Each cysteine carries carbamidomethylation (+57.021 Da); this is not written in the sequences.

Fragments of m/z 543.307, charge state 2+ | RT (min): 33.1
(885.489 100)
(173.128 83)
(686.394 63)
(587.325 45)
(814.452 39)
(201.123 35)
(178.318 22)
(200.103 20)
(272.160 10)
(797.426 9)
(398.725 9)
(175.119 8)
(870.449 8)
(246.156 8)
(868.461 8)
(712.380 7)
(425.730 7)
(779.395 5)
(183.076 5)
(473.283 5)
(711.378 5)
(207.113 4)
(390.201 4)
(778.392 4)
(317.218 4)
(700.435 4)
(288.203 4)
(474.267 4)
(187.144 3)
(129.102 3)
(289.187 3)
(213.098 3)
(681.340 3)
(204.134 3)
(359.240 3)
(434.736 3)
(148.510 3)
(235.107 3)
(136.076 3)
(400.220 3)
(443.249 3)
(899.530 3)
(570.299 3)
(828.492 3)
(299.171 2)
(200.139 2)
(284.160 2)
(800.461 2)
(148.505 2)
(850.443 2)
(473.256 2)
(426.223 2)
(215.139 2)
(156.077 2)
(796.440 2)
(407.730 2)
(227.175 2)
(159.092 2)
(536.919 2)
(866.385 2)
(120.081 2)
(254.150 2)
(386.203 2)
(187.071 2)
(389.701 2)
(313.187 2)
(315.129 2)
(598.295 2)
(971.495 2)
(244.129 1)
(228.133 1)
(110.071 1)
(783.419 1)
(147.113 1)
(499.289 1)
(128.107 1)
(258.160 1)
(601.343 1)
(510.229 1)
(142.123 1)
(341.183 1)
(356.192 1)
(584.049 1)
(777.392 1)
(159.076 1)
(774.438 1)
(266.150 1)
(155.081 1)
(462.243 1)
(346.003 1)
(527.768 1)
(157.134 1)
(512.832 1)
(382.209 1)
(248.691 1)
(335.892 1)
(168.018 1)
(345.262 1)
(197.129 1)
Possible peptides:
* SIAQVNNIAR, firm, 99%
Modified residues: none | Chemical formula: C45H80N16O15 | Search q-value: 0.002 | Observed mass: 1084.599 Da | Cleavage: one end was not made by the enzyme | Order not shown by the fragments: S1-I2
Assigned peaks: 173.128 is a2+ | 175.119 is y1+ | 200.103 is int AQ | 200.139 is int QV-CO | 201.123 is b2+ | 228.133 is int QV | 246.156 is y2+ | 254.150 is b3-H2O+ | 272.160 is b3+ | 299.171 is int AQV | 313.187 is int IAQ | 359.240 is y3+ | 382.209 is b4-H2O+ | 400.220 is b4+ | 407.730 is y7++ | 434.736 is y8-NH3++ | 443.249 is y8++ | 473.283 is y4+ | 499.289 is b5+ | 570.299 is y5-NH3+ | 587.325 is y5+ | 686.394 is y6+ | 797.426 is y7-NH3+ | 814.452 is y7+ | 868.461 is y8-NH3+ | 885.489 is y8+

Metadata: Recorded for this sample: organism: Homo sapiens; method: Orbitrap Fusion Lumos, trypsin digest, EThcD. Protease for the digest: trypsin. Tandem mass spectra were obtained by HCD.